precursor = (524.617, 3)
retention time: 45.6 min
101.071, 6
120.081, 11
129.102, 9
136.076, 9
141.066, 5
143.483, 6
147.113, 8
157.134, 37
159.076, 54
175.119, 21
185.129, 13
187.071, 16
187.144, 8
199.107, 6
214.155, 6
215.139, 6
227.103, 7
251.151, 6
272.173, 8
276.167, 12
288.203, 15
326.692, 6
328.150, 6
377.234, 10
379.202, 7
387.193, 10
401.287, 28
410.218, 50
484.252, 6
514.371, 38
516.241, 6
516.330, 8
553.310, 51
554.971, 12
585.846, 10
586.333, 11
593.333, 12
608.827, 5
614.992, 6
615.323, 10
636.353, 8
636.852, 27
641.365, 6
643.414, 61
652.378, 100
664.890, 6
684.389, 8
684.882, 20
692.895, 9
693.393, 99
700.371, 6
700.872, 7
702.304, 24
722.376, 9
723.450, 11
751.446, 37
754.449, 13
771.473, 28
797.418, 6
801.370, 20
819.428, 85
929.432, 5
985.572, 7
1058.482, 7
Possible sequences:
1) DASQK[Carbamidomethyl]DVQELLLR: 85%
2) DASQKD[Carbamidomethyl]VQELLLR: 5%
Too few site-determining ions to place the modification firmly.
PTMs: carbamidomethylation on K5; Molecular formula: C66H114N20O24; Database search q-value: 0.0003; Taxon: Caenorhabditis elegans; Measured neutral mass: 1570.829 Da; Order not shown by the fragments: D1-A2, S3-Q4
Peak annotations for the leading candidate:
101.071 immonium Q
159.076 a2
175.119 y1
187.071 b2
288.203 y2
377.234 y6-H2O 2+
401.287 y3
514.371 y4
516.241 int SQK[Carbamidomethyl]D
585.846 y9 2+
641.365 y10-NH3 2+
643.414 y5
684.389 y11-H2O 2+
684.882 y11-NH3 2+
693.393 y11 2+
702.304 b6
754.449 y6-NH3
771.473 y6
801.370 b7
929.432 b8
985.572 y8
1058.482 b9

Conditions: The sample comes from Caenorhabditis elegans. The sample: treatment: BS3 cross-linking; dose: 0.5 mM BS3; extract: in-gel trypsin digest of cross-linked bands. Enzymatic digestion was performed using trypsin. Recorded on Orbitrap Ascend.